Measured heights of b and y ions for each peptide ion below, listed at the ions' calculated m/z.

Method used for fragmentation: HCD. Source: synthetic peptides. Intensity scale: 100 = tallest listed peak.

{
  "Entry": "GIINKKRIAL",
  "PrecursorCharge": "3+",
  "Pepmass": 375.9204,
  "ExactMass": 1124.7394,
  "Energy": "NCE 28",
  "Mz": [132.102, 171.113, 203.139, 284.197, 364.761, 405.769, 421.782, 472.324, 478.324, 497.830, 534.866, 600.419, 728.514, 842.557],
  "rel_int": [5, 7, 2, 1, 9, 2, 45, 6, 100, 4, 3, 18, 14, 7],
  "label": ["y1", "b2", "y2", "b3", "y6++", "b7++", "y7++", "y4", "y8++", "b9++", "y9++", "y5", "y6", "y7"]
}

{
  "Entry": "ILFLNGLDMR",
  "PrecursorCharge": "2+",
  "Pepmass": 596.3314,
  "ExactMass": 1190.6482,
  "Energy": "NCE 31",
  "Mz": [175.119, 227.175, 306.159, 374.244, 483.247, 591.292, 705.335, 818.419, 965.487, 1078.571],
  "rel_int": [11, 55, 29, 23, 3, 20, 62, 48, 100, 14],
  "label": ["y1", "b2", "y2", "b3", "y8++", "y5", "y6", "y7", "y8", "y9"]
}

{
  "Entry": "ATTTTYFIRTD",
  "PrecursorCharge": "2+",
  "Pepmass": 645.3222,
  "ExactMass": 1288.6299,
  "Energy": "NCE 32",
  "Mz": [134.045, 173.092, 235.092, 274.140, 375.187, 391.194, 407.708, 458.232, 476.235, 504.278, 609.804, 651.346, 814.409, 915.457, 1016.505, 1055.552, 1117.552, 1218.600],
  "rel_int": [3, 24, 8, 4, 2, 37, 1, 11, 1, 36, 1, 80, 100, 85, 51, 4, 37, 2],
  "label": ["y1", "b2", "y2", "b3", "b4", "y3", "y6++", "y7++", "b5", "y4", "y10++", "y5", "y6", "y7", "y8", "b9", "y9", "y10"]
}

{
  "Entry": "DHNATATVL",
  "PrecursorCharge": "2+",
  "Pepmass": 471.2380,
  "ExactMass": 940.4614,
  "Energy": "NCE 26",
  "Mz": [132.102, 231.170, 253.093, 270.114, 356.156, 367.136, 405.691, 438.173, 539.221, 610.258, 711.306, 810.374],
  "rel_int": [79, 34, 2, 2, 16, 6, 2, 15, 17, 29, 100, 27],
  "label": ["y1", "y2", "b2", "b5++", "b7++", "b3", "b8++", "b4", "b5", "b6", "b7", "b8"]
}

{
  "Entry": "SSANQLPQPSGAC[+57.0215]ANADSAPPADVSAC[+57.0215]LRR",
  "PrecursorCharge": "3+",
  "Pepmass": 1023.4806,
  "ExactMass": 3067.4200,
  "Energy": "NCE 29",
  "Mz": [175.119, 360.151, 488.210, 572.798, 601.294, 621.325, 700.359, 826.405, 861.472, 1073.492, 1122.018, 1234.574, 1291.116, 1399.711],
  "rel_int": [4, 8, 17, 3, 20, 19, 7, 4, 9, 2, 28, 100, 11, 7],
  "label": ["y1", "b4", "b5", "y10++", "b6", "y11++", "y13++", "b8", "y7", "y21++", "y22++", "y24++", "y25++", "y13"]
}

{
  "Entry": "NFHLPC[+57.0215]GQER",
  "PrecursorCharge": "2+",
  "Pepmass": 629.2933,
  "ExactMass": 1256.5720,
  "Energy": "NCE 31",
  "Mz": [175.119, 262.119, 304.162, 373.666, 399.178, 430.208, 489.242, 498.738, 512.262, 572.272, 649.272, 746.325, 859.409, 996.468],
  "rel_int": [5, 1, 1, 1, 37, 2, 2, 18, 13, 2, 2, 100, 27, 10],
  "label": ["y1", "b2", "y2", "y6++", "b3", "y7++", "y4", "y8++", "b4", "y9++", "y5", "y6", "y7", "y8"]
}

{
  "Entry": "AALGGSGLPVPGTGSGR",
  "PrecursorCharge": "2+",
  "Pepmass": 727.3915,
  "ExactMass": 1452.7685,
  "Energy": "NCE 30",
  "Mz": [143.081, 175.119, 232.140, 256.166, 313.187, 319.172, 370.208, 376.194, 414.222, 477.242, 514.262, 534.263, 627.346, 631.316, 724.399, 730.384, 823.467, 827.437, 940.521, 997.543, 1084.575, 1141.596, 1198.617],
  "rel_int": [2, 2, 3, 2, 2, 1, 1, 2, 1, 1, 9, 2, 8, 46, 1, 2, 3, 100, 4, 12, 4, 4, 8],
  "label": ["b2", "y1", "y2", "b3", "b4", "y3", "b5", "y4", "y9++", "y5", "b7", "y6", "b8", "y7", "b9", "y8", "b10", "y9", "y10", "y11", "y12", "y13", "y14"]
}

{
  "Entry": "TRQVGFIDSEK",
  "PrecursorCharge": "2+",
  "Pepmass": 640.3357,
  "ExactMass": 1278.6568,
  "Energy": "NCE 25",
  "Mz": [147.113, 258.156, 276.155, 363.187, 386.215, 478.214, 485.283, 591.298, 689.373, 795.388, 802.457, 894.457, 917.484, 1004.516, 1022.515, 1133.559],
  "rel_int": [37, 11, 11, 78, 4, 27, 10, 11, 20, 18, 31, 5, 100, 25, 5, 69],
  "label": ["y1", "b2", "y2", "y3", "b3", "y4", "b4", "y5", "b6", "y7", "b7", "y8", "b8", "b9", "y9", "b10"]
}

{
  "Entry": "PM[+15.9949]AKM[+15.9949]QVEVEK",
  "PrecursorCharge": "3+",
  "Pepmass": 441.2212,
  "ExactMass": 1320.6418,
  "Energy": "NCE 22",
  "Mz": [147.113, 245.095, 276.155, 296.135, 302.171, 316.133, 360.164, 375.224, 409.699, 439.718, 444.228, 474.220, 503.766, 504.266, 523.754, 539.284, 588.275, 603.335, 612.802, 731.393, 878.429, 947.432],
  "rel_int": [75, 38, 12, 8, 1, 6, 15, 18, 48, 22, 23, 48, 7, 66, 48, 100, 70, 27, 89, 10, 2, 4],
  "label": ["y1", "b2", "y2", "b5++", "y5++", "b3", "b6++", "y3", "b7++", "y7++", "b4", "b8++", "y8++", "y4", "b9++", "y9++", "b10++", "y5", "y10++", "y6", "y7", "b8"]
}

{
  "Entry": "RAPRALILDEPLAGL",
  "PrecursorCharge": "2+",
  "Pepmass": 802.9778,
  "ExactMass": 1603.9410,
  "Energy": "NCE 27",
  "Mz": [132.102, 189.123, 228.146, 260.160, 373.245, 389.756, 446.298, 470.297, 481.299, 503.811, 552.336, 568.333, 599.340, 616.859, 673.401, 708.920, 714.367, 737.430, 778.505, 827.451, 891.589, 940.535, 1006.616, 1377.810, 1448.847],
  "rel_int": [3, 2, 4, 4, 2, 1, 6, 17, 3, 100, 1, 41, 36, 3, 15, 27, 1, 13, 2, 1, 2, 1, 37, 2, 2],
  "label": ["y1", "y2", "b2", "y3", "y4", "b7++", "b8++", "y5", "b4", "b9++", "b5", "b10++", "y6", "b11++", "b12++", "b13++", "y7", "b14++", "b7", "y8", "b8", "y9", "b9", "y13", "y14"]
}

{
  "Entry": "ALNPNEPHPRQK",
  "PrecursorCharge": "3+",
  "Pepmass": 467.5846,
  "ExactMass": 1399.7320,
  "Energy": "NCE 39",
  "Mz": [147.113, 185.128, 275.171, 299.171, 333.196, 381.722, 431.272, 503.265, 528.325, 551.791, 665.384, 762.437, 891.480, 1005.522, 1102.575],
  "rel_int": [15, 36, 4, 5, 10, 20, 6, 11, 76, 38, 8, 100, 13, 19, 5],
  "label": ["y1", "b2", "y2", "b3", "y5++", "y6++", "y3", "y8++", "y4", "y9++", "y5", "y6", "y7", "y8", "y9"]
}

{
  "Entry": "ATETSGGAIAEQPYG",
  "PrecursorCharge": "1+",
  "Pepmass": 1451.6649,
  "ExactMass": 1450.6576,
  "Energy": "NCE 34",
  "Mz": [173.092, 239.103, 302.135, 336.155, 403.182, 464.214, 490.214, 547.236, 604.257, 675.294, 788.378, 859.416],
  "rel_int": [12, 53, 13, 100, 15, 9, 9, 9, 32, 76, 21, 10],
  "label": ["b2", "y2", "b3", "y3", "b4", "y4", "b5", "b6", "b7", "b8", "b9", "b10"]
}